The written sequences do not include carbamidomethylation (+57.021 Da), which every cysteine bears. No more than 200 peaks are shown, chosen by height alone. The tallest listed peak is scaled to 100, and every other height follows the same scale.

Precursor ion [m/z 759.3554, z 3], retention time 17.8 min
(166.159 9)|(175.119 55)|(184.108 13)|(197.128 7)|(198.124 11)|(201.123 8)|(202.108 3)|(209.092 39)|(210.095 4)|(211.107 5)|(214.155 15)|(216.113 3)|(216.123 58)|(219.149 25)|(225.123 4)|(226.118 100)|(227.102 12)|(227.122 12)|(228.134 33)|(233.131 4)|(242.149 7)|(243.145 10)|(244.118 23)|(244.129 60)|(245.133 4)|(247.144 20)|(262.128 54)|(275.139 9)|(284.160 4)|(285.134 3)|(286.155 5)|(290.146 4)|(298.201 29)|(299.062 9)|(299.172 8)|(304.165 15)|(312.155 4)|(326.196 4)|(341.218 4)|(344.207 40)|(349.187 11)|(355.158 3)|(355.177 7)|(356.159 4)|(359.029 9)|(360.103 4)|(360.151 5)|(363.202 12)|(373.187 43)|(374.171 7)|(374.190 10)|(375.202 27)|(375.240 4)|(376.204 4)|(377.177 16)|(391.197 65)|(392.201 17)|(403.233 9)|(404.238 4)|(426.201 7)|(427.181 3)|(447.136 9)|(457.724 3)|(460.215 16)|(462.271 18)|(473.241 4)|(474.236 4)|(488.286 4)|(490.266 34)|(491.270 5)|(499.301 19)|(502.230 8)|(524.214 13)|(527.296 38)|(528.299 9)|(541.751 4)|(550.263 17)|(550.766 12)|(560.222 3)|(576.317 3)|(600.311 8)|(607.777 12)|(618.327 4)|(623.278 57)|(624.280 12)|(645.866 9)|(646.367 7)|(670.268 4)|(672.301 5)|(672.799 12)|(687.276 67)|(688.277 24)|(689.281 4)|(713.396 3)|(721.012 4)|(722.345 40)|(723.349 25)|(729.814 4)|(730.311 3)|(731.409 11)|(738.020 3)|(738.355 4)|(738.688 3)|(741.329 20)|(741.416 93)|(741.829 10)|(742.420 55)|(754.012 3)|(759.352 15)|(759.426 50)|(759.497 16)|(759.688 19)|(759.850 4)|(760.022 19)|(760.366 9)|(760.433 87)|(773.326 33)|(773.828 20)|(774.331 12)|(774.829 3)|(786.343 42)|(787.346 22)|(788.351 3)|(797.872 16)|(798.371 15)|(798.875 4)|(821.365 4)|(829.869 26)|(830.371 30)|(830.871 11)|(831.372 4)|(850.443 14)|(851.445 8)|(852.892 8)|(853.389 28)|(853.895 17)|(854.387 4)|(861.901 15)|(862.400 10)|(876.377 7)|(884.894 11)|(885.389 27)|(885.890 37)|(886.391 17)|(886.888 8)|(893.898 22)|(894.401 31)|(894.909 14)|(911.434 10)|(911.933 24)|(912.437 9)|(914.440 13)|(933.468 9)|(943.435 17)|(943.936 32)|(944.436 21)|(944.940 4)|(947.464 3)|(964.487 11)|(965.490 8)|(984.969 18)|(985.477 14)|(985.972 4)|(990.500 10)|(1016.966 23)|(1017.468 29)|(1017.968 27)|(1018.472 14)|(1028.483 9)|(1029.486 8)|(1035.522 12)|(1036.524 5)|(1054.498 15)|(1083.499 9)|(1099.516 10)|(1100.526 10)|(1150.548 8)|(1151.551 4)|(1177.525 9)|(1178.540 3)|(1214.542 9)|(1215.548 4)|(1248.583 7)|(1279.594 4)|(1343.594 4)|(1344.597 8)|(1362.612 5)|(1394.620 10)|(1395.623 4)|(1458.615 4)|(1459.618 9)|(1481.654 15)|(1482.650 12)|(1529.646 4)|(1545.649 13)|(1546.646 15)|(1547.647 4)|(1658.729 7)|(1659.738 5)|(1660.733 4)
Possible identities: {"DKFVQLSDEDANKVYM[+15.9949]SDR": 0.99}
Mods: oxidation on M16
Elemental formula: C96H150N26O36S
Mass error: +0.7 ppm
Explained intensity: 66%
Bonds covered: 18 of 18
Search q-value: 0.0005
Protein: Rubredoxin-type Fe(Cys)4 protein (Cthe_0063, A3DBH5)
Protein positions: 31-49
Measured neutral mass: 2275.044 Da
Peak assignments:
- y1, 175.12
- int(LS), 201.12
- int(QL-CO), 214.16
- int(FV-CO), 219.15
- b2-H2O, 226.12
- b2-NH3, 227.10
- b2-H2O+i, 227.12
- int(VQ), 228.13
- int(QL), 242.15
- int(NK), 243.15
- b2, 244.13
- b2+i, 245.13
- int(FV), 247.14
- y2, 290.15
- int(VQL), 341.22
- int(DED), 360.10
- y3-NH3, 360.15
- a3, 363.20
- b3-H2O, 373.19
- b3-NH3, 374.17
- b3-H2O+i, 374.19
- int(FVQ), 375.20
- int(KFV), 375.24
- int(FVQ)+i, 376.20
- y3, 377.18
- b3, 391.20
- b3+i, 392.20
- int(SDED), 447.14
- y7^2, 457.72
- y4-CH4SO, 460.22
- a4, 462.27
- b4-NH3, 473.24
- int(FVQL), 488.29
- b4, 490.27
- b4+i, 491.27
- y4, 524.21
- y9-NH3^2, 541.75
- y9^2, 550.26
- y9^2+i, 550.77
- b5-H2O, 600.31
- y10^2, 607.78
- b5, 618.33
- y5-CH4SO, 623.28
- y5-CH4SO+i, 624.28
- y11^2, 672.30
- y5, 687.28
- y5+i, 688.28
- y5+2i, 689.28
- b6-H2O, 713.40
- y18^3, 721.01
- y6-CH4SO, 722.35
- y6-CH4SO+i, 723.35
- y12^2, 729.81
- y12^2+i, 730.31
- b6, 731.41
- prec-CH4SO^3, 738.02
- prec-CH4SO^3+i, 738.36
- prec-CH4SO^3+2i, 738.69
- y13-CH4SO^2, 741.33
- y13-CH4SO^2+i, 741.83
- prec^3, 759.35
- prec^3+i, 759.69
- prec^3+2i, 760.02
- y13^2, 773.33
- y13^2+i, 773.83
- y13^2+2i, 774.33
- y13^2+3i, 774.83
- y6, 786.34
- y6+i, 787.35
- y6+2i, 788.35
- y14-CH4SO^2, 797.87
- y14-CH4SO^2+i, 798.37
- y14-CH4SO^2+2i, 798.88
- y14^2, 829.87
- y14^2+i, 830.37
- y14^2+2i, 830.87
- y14^2+3i, 831.37
- y7-CH4SO, 850.44
- y7-CH4SO+i, 851.45
- y15-CH4SO^2, 861.90
- y15-CH4SO^2+i, 862.40
- y15-H2O^2, 884.89
- y15-NH3^2, 885.39
- y15-NH3^2+i, 885.89
- y15-NH3^2+2i, 886.39
- y15-NH3^2+3i, 886.89
- y15^2, 893.90
- y15^2+i, 894.40
- y15^2+2i, 894.91
- y16-CH4SO^2, 911.43
- y7, 914.44
- b8, 933.47
- y16^2, 943.44
- y16^2+i, 943.94
- y16^2+2i, 944.44
- y16^2+3i, 944.94
- y8-CH4SO, 964.49
- y8-CH4SO+i, 965.49
- y17-CH4SO^2, 984.97
- y17-CH4SO^2+i, 985.48
- y17-CH4SO^2+2i, 985.97
- y17^2, 1016.97
- y17^2+i, 1017.47
- y17^2+2i, 1017.97
- y17^2+3i, 1018.47
- y8, 1028.48
- y8+i, 1029.49
- y9-CH4SO, 1035.52
- y9-CH4SO+i, 1036.52
- y9, 1099.52
- y9+i, 1100.53
- y10-CH4SO, 1150.55
- y10-CH4SO+i, 1151.55
- y10, 1214.54
- y10+i, 1215.55
- b11, 1248.58
- y11-CH4SO, 1279.59
- y11, 1343.59
- b12-H2O, 1344.60
- b12, 1362.61
- y12-CH4SO, 1394.62
- y12-CH4SO+i, 1395.62
- y12, 1458.62
- y13-CH4SO, 1481.65
- y13-CH4SO+i, 1482.65
- y13, 1545.65
- y13+i, 1546.65
- y13+2i, 1547.65
- y14, 1658.73
- y14+i, 1659.74
- y14+2i, 1660.73

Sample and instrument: The sample: organism: SEM1b microbial consortium (Ruminiclostridium thermocellum, Coprothermobacter proteolyticus, Methanothermobacter thermautotrophicus and others); material: cells from culture; medium: spruce cellulose medium; time: 13 h. The enzyme used for digestion was trypsin. Fragment spectra were generated by HCD and measured on Q Exactive.